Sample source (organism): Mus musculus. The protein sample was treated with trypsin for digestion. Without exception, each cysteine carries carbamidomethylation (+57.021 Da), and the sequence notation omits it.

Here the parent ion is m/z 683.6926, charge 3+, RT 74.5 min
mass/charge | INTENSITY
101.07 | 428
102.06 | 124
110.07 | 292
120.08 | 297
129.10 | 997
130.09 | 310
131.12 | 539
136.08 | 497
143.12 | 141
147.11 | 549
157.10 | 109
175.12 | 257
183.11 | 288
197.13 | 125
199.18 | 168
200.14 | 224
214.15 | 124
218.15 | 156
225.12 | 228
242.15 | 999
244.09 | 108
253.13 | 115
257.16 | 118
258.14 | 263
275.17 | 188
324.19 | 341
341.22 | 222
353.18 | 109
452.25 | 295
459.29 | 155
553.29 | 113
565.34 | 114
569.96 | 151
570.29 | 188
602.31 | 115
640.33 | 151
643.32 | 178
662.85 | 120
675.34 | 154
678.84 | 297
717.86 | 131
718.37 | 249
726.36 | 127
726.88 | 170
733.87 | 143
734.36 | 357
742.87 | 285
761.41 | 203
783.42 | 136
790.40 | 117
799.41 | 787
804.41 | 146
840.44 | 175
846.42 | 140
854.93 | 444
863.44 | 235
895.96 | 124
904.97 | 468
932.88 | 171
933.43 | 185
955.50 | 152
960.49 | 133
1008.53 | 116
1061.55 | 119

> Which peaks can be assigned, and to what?
- y(1), 147.11
- y(2), 275.17
- y(4), 459.29
- y(7), 804.41
- y(9), 1061.55
- y(11) 2+, 643.32
- y(12) 2+, 678.84
- y(13) 2+, 742.87
- y(14) 2+, 799.41
- y(15) 2+, 863.44
- b(3), 324.19
- b(4), 452.25
- y(1)-H2O, 129.10
- y(1)-NH3, 130.09
- y(2)-H2O, 257.16
- y(2)-NH3, 258.14
- y(13)-H2O 2+, 733.87
- y(13)-NH3 2+, 734.36
- y(14)-H2O 2+, 790.40
- y(15)-NH3 2+, 854.93
- a(2), 183.11
- int(VLQ), 341.22
- imm. Q, 101.07
- imm. E, 102.06
- imm. H, 110.07

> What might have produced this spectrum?
(pyro)-QVLQLQASHKESEEALQK
Confidence: very high, 98%

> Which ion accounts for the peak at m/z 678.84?
Peak m/z 678.84 -> y(12) 2+: the last 12 residues (ASHKESEEALQK), charge 2+.

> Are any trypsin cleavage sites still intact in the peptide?
1, after K10.

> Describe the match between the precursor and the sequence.
Theoretical m/z 683.6919; mass error +1.0 ppm.